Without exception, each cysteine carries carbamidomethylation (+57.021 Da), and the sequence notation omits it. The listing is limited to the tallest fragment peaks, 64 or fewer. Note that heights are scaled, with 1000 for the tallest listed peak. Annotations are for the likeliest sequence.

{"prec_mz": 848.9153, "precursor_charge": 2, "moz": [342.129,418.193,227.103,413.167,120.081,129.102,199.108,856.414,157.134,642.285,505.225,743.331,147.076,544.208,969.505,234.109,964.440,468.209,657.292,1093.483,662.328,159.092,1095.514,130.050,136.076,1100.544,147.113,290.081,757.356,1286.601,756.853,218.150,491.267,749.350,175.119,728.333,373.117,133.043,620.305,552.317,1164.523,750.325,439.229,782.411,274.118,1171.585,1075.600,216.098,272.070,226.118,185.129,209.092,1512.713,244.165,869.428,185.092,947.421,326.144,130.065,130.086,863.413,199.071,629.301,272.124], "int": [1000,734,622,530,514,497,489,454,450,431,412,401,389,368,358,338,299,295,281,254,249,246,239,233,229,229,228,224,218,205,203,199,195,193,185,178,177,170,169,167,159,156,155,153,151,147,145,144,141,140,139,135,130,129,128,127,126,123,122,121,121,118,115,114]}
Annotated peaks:
y1 147.076
y2 234.109
y4 418.193
y5 505.225
y6 642.285
y7 743.331
y8 856.414
y9 969.505
y10 1100.544
y11 1171.585
y12 1286.601
y14 1512.713
y14++ 756.853
b2 185.129
b7 728.333
y1-NH3 130.050
y2-H2O 216.098
a2 157.134
int. SPS 272.124
int. THS 326.144
int. PED 342.129
int. PEDA 413.167
int. LTHS 439.229
int. PEDAM 544.208
int. PEDAML 657.292
y14++ isotope 757.356
Best candidate: ALPEDAMLLTHSPSSQ
Assignment confidence: 99%
PTMs: none
Elemental formula: C72H117N19O26S
Theoretical neutral mass: 1695.8138 Da
Share of listed intensity explained: 51%
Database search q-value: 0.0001
Observed mass: 1695.816 Da
Residues whose order the peaks leave open: A1-L2, P3-E4, P13-S14

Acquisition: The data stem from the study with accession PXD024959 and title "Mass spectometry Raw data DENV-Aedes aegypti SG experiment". The study covers Aedes aegypti and Dengue virus. Digested with trypsin.